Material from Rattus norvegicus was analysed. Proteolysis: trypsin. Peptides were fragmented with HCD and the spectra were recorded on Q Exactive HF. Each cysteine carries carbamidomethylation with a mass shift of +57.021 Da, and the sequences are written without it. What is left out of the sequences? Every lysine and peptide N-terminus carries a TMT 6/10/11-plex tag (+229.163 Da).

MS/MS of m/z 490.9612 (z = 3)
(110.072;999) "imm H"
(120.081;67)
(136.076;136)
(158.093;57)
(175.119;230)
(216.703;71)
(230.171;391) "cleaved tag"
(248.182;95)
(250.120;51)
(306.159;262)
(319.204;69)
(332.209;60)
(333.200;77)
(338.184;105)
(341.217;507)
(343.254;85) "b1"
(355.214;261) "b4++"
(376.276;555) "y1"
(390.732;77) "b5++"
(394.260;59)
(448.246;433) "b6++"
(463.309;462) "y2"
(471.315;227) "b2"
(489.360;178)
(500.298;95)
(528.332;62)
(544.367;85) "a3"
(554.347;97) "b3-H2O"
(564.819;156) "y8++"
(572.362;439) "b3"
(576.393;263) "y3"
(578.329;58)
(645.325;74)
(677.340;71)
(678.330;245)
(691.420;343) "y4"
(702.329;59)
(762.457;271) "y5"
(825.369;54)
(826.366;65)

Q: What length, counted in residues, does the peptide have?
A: 9 amino acid residues.

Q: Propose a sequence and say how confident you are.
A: LQTHADLSK (confidence 0.99)